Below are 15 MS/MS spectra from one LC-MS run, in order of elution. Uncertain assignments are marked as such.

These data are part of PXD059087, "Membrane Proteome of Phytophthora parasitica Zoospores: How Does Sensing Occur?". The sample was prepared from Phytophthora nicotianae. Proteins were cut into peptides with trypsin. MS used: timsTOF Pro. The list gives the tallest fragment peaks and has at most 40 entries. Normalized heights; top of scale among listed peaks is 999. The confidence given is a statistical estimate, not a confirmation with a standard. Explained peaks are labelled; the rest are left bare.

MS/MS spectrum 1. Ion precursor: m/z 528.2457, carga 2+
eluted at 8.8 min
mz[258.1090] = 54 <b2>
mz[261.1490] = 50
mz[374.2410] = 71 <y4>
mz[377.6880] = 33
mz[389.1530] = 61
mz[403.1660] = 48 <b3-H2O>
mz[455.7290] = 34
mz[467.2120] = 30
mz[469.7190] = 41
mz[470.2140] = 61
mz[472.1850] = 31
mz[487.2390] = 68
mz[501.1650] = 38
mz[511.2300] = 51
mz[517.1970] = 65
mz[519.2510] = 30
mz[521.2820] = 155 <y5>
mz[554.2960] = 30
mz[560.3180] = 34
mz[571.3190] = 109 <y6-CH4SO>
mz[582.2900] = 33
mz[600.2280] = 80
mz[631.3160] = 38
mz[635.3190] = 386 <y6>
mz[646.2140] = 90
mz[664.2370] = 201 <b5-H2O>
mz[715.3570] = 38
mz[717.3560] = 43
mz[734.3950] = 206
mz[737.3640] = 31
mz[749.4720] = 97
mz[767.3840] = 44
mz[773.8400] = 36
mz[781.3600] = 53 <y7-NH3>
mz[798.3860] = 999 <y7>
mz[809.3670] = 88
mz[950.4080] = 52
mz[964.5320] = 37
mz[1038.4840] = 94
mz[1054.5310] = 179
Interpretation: EQYNM[+15.9949]LGGK
Conf.: fairly high, 85%

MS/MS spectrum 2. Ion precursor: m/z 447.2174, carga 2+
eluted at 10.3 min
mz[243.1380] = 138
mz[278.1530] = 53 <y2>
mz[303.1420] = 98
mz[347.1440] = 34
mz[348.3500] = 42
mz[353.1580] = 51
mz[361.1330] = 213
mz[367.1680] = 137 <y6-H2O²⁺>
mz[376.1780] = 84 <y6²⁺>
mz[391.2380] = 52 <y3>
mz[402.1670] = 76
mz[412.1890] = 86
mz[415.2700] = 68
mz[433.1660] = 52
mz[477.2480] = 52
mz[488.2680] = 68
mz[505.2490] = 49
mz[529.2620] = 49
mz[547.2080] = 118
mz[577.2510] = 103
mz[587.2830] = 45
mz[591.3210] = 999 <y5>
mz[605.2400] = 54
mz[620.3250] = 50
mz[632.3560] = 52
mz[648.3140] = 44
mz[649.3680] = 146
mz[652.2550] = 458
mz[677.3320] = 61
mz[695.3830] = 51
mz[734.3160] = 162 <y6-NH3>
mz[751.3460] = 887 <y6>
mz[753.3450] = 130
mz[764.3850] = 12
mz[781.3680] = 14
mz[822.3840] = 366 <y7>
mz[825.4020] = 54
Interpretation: AAC[+57.0215]AELMK
Conf.: fairly high, 85%

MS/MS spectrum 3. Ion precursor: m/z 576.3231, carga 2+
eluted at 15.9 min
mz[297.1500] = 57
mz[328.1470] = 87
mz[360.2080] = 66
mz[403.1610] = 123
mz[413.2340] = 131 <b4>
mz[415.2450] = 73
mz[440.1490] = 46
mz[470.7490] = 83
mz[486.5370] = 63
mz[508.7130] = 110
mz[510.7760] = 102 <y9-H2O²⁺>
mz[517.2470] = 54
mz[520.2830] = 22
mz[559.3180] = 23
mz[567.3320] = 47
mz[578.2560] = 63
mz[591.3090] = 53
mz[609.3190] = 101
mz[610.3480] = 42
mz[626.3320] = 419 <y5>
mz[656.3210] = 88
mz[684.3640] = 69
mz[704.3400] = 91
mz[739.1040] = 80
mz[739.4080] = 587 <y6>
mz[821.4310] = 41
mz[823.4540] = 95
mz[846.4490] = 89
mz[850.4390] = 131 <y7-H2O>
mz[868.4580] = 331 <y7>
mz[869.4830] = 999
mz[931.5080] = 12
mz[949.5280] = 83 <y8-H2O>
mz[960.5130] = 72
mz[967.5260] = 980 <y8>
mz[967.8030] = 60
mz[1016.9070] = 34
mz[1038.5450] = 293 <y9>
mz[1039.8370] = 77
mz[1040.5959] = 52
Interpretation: LAVELENVHK
Conf.: fairly high, 90%

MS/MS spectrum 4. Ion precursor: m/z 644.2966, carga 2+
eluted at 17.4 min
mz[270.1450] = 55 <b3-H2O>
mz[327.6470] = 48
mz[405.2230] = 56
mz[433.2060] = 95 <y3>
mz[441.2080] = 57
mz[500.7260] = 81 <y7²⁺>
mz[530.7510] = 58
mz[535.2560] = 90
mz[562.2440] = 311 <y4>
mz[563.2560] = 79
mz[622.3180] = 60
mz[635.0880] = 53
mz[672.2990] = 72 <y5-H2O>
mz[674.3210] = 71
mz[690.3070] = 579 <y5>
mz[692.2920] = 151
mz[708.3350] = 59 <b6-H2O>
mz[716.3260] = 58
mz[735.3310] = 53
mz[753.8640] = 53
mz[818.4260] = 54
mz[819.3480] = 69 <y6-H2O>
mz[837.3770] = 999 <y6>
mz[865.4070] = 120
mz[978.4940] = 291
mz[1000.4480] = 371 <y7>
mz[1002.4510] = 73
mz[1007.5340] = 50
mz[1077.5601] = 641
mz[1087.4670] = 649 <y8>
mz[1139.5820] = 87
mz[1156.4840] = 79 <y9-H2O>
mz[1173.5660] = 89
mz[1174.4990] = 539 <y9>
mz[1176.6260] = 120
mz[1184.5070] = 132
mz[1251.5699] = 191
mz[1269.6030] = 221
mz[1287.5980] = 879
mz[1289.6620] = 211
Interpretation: LSSYFQEEER
Conf.: high, 99%

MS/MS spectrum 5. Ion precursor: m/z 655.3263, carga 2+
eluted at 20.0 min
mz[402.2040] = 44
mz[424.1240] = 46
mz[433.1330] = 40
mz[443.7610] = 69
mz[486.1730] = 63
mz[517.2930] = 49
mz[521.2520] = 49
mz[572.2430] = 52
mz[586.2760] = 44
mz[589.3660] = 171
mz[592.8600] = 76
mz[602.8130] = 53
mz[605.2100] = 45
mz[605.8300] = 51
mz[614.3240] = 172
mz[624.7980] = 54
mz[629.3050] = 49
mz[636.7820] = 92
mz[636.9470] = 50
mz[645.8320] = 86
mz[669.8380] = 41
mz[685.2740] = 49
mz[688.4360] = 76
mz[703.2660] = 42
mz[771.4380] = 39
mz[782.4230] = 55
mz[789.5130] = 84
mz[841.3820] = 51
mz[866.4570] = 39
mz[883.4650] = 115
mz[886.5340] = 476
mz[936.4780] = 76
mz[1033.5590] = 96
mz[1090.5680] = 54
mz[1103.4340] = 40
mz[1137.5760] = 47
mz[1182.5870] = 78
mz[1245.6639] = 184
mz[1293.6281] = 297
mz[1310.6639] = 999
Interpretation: unassigned

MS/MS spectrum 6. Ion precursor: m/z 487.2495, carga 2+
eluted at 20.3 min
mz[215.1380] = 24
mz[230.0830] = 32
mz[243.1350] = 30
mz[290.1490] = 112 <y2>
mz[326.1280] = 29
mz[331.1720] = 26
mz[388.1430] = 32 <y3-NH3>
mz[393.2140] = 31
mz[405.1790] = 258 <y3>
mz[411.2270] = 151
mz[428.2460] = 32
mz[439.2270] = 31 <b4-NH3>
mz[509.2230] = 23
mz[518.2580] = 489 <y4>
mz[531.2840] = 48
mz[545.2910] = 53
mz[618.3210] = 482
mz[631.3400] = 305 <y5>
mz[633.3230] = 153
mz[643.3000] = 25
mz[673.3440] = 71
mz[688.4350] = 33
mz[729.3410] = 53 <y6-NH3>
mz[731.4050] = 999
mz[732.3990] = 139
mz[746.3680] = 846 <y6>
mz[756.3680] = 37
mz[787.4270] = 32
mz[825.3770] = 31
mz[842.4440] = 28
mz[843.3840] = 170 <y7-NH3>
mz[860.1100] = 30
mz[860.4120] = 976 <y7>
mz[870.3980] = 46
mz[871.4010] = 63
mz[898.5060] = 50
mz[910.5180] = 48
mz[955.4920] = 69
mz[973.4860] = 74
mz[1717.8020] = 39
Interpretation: LNDLLDDR
Conf.: high, 99%

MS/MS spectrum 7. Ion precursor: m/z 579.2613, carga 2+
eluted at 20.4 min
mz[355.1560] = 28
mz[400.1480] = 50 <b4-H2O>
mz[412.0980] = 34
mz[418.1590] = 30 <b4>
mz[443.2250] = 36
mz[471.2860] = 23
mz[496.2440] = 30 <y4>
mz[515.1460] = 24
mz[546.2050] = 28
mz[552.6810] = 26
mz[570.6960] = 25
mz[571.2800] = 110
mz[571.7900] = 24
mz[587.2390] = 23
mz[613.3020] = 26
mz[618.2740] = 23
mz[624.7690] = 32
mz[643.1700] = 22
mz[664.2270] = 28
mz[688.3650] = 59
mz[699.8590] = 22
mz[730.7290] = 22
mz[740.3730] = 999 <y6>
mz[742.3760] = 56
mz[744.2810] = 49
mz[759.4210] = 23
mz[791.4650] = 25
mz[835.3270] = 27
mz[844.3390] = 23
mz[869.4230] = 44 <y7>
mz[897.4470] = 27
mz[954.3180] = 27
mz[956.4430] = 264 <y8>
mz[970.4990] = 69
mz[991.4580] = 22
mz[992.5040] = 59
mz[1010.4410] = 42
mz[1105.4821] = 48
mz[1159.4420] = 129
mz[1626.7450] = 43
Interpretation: SNSEPFSSFR
Conf.: medium, 75%

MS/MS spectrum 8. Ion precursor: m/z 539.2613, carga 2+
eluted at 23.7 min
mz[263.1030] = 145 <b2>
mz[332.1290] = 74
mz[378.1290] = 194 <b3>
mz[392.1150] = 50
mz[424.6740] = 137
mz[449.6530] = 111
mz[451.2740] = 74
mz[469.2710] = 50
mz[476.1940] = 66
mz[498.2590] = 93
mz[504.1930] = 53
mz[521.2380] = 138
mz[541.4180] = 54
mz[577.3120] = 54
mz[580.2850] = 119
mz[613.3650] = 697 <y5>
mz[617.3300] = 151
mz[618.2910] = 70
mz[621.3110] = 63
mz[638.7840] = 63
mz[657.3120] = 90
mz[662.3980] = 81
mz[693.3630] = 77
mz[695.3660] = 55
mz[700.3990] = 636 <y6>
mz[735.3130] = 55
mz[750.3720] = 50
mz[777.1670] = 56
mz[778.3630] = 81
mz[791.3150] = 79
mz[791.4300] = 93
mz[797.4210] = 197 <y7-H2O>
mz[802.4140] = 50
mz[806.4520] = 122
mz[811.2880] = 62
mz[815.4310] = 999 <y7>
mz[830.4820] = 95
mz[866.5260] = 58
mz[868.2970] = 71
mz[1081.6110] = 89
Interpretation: DFDSPEVIR
Conf.: low, 60%

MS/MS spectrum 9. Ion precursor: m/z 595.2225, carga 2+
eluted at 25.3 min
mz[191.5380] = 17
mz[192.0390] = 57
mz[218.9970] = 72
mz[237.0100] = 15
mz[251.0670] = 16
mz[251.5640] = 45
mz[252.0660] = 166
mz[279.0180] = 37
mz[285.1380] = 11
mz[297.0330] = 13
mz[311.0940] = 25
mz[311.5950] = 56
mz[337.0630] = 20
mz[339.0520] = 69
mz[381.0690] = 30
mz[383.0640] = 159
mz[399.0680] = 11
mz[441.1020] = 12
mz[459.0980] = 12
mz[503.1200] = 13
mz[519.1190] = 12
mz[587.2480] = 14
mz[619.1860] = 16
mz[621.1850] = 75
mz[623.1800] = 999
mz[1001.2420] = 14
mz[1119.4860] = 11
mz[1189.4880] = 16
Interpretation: none found

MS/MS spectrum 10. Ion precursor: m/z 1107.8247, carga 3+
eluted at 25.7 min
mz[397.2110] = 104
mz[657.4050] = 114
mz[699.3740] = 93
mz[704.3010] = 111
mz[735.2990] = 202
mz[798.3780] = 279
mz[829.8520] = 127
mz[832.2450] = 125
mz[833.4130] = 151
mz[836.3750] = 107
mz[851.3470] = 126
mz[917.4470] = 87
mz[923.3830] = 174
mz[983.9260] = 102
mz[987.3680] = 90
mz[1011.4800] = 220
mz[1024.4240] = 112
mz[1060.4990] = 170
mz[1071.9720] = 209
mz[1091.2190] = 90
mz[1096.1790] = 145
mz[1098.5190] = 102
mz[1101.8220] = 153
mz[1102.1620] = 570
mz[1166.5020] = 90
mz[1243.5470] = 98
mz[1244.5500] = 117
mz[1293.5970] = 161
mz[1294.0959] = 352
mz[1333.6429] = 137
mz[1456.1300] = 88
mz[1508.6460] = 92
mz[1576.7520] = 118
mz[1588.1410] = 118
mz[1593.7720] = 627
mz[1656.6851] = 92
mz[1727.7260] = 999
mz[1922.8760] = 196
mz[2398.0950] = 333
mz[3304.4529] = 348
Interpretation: unidentified

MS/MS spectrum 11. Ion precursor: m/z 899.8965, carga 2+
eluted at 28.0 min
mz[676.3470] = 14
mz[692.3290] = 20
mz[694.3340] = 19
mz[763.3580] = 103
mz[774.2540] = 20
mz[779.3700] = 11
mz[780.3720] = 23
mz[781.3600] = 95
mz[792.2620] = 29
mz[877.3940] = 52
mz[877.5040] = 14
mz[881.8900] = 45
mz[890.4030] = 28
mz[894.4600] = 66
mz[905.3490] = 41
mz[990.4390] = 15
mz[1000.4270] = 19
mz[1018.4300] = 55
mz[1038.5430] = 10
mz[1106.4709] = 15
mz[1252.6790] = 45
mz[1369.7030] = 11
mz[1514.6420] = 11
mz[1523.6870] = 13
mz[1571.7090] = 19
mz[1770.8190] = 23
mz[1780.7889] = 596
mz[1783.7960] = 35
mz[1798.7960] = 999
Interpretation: none found

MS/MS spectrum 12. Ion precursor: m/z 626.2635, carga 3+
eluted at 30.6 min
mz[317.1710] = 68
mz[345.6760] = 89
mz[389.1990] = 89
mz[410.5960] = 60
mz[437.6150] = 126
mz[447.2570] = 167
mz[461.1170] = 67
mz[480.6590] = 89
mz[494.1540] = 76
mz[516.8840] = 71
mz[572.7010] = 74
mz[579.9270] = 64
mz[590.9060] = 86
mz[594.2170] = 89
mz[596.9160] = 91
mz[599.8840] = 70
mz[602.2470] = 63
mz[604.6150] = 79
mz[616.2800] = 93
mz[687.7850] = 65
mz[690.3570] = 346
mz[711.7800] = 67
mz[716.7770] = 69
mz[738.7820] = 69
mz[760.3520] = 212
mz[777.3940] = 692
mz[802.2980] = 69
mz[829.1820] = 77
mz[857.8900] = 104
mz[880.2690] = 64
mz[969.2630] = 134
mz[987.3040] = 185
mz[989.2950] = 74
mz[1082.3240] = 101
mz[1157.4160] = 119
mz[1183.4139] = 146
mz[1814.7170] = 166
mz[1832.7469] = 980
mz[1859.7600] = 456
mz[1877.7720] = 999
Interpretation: unidentified

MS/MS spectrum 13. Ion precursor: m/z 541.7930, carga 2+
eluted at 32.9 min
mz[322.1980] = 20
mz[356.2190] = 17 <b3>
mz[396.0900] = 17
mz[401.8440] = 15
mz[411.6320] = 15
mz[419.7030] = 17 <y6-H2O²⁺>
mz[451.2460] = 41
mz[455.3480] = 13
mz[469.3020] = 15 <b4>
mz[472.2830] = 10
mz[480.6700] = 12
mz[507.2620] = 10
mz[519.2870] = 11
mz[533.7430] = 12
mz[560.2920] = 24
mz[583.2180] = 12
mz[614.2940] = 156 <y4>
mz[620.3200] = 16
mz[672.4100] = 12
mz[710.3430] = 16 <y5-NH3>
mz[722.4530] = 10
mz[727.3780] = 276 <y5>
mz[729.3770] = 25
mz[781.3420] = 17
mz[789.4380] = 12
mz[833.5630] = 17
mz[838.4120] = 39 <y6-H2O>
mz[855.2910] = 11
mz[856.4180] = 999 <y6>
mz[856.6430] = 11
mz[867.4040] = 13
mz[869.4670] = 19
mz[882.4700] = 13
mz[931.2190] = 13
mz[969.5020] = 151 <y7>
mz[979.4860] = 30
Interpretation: LLELYEFR
Conf.: fairly high, 85%

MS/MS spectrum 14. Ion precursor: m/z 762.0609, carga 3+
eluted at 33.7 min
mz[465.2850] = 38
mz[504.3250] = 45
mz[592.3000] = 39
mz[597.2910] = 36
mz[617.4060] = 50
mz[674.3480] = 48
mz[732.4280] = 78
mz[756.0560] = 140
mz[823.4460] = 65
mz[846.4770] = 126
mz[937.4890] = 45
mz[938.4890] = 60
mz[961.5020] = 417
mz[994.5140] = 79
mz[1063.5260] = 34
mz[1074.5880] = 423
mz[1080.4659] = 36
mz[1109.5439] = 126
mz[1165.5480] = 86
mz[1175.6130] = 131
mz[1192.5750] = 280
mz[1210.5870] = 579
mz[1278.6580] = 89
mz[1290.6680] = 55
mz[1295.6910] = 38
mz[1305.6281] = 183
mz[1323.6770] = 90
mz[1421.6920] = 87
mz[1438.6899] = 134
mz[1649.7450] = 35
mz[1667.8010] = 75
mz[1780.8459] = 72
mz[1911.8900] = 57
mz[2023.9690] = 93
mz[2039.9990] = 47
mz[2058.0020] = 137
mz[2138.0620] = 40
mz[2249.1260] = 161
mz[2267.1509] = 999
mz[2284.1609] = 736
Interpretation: no confident match
A peptide near this m/z would explain some peaks: IITHPNFNGNTLDNDIMLIK, charge 3, m/z 761.73; its peaks: 465.2850 is b4, 504.3250 is y4, 617.4060 is y5, 732.4280 is y6, 823.4460 is b7, 846.4770 is y7, 937.4890 is b8, 961.5020 is y8, 994.5140 is b9, 1074.5880 is y9

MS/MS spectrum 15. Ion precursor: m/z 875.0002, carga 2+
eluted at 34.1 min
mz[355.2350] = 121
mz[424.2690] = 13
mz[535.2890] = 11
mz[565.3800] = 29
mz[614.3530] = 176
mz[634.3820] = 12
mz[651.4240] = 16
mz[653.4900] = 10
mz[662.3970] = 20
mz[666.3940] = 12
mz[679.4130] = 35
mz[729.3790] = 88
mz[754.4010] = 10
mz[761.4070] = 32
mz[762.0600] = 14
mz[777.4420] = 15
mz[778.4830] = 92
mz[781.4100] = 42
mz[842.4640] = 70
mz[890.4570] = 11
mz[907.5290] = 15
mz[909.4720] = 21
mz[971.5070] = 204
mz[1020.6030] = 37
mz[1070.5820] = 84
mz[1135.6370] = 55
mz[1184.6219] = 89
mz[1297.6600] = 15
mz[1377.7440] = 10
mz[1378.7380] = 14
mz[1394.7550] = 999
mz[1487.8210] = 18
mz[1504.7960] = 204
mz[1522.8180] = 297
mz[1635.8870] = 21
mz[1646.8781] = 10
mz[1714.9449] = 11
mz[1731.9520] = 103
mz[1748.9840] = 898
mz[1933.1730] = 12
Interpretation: unknown